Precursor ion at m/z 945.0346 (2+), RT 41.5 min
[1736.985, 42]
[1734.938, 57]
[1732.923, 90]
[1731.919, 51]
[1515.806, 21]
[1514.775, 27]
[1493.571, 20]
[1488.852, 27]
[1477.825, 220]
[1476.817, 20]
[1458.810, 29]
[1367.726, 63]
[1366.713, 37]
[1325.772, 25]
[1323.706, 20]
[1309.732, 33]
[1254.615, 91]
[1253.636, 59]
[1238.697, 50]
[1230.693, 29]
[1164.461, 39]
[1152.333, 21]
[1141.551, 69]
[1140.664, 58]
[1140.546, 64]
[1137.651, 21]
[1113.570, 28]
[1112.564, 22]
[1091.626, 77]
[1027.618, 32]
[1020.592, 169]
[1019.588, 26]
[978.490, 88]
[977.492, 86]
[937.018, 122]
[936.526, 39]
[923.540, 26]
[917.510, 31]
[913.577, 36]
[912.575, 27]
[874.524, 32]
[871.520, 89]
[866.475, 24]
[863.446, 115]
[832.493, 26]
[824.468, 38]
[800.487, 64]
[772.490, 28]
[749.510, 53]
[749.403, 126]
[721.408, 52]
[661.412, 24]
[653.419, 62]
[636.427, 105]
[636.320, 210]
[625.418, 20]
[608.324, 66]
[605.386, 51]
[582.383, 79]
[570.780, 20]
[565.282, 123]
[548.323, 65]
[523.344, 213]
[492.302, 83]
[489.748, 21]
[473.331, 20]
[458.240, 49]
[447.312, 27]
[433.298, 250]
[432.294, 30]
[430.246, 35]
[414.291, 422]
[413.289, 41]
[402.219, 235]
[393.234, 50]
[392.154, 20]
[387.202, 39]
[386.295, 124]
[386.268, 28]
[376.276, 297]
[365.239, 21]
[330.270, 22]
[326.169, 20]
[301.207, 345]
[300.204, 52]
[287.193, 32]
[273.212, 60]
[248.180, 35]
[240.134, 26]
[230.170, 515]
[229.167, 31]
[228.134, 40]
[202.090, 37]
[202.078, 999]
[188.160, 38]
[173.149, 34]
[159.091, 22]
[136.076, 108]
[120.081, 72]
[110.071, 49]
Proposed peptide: (tmt)-GDYAINNYLIFK(tmt) [0.99]
Monoisotopic mass: 1888.0500 Da
Precursor mass error: +2.4 ppm
Matched intensity: 36%
Bonds covered: 11 of 11
Protein match: DUF2029 domain-containing protein (EU348_22285, A0A411DTW9)
Measured neutral mass: 1888.055 Da
Residues whose order the peaks leave open: none
Peak assignments: y1 = 376.28; y2 = 523.34; y3 = 636.43; y4 = 749.51; y5 = 912.58; y7 = 1140.66; b1 = 287.19; b2 = 402.22; b3 = 565.28; b4 = 636.32; b5 = 749.40; b6 = 863.45; b7 = 977.49; b8 = 1140.55; b9 = 1253.64; b10 = 1366.71; a4 = 608.32; a5 = 721.41; a8 = 1112.56; precursor-NH3^2 = 936.53; int NNY = 392.15; F immonium = 120.08; Y immonium = 136.08; tag ion = 230.17; b7 iso1 = 978.49; a8 iso1 = 1113.57; b8 iso1 = 1141.55

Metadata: Sample species: Chryseobacterium sp. P567. Conditions of this sample: strain: WX1; material: cells; time: 24 h; medium: doxycycline degradation medium. The protein sample was treated with trypsin for digestion. Tandem mass spectra were obtained on Orbitrap Exploris 480 by means of HCD fragmentation.